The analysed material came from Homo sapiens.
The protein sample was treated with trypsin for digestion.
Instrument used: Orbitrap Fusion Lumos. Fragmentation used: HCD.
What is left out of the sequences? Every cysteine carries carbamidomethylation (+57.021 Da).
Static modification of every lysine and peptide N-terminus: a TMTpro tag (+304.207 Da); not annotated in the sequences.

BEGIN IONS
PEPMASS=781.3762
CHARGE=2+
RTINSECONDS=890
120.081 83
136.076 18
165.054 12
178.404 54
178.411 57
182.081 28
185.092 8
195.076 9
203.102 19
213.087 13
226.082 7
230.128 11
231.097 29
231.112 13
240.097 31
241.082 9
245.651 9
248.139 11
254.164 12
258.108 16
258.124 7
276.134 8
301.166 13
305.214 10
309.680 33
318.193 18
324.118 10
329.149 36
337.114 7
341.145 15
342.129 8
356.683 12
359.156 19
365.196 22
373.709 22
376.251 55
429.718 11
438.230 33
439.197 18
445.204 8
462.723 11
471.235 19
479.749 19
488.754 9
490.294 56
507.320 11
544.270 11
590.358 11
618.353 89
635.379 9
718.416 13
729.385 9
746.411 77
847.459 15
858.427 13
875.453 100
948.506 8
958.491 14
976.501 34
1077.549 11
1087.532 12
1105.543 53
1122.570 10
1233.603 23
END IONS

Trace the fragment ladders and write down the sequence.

In neutral form, the 2+ precursor at m/z 781.3762 has a mass of 1560.738 Da.

With a proton (1.007) as the starting point, the b ladder from the N-terminus reads:
b1 376.251: +375.244 = A with the terminal +304.21
b2 490.294: +114.043 = N
b3 618.353: +128.059 = Q
b4 746.411: +128.058 = Q
b5 875.453: +129.042 = E
b6 976.501: +101.048 = T
b7 1105.543: +129.042 = E
b8 1233.603: +128.060 = Q
Subtract the last b ion from the whole peptide (MH+, less water): 310.13 = a gap that fits F + Y (order open)

Reading, N- to C-terminus: ANQQETEQ{310.13} (unresolved stretches are given as masses).

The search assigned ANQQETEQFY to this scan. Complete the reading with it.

310.13 = FY (calculated 310.132)
Peptide mass: 1560.738 Da (calculated).

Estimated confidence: confident
Labelled peaks:
immonium F: 120.081
immonium Y: 136.076
y1: 182.081
internal ET-CO: 203.102
internal ET-H2O: 213.087
internal ET: 231.097
internal QE-H2O: 240.097
internal QF-CO: 248.139
internal QE: 258.108
internal QF: 276.134
whole tag: 305.214
y2: 329.149
internal QET-H2O: 341.145
internal QET: 359.156
b1: 376.251
y3-H2O: 439.197
b2: 490.294
a3: 590.358
b3: 618.353
a4: 718.416
b4-NH3: 729.385
b4: 746.411
a5: 847.459
b5-NH3: 858.427
b5: 875.453
a6: 948.506
b6-H2O: 958.491
b6: 976.501
a7: 1077.549
b7-H2O: 1087.532
b7: 1105.543
b8: 1233.603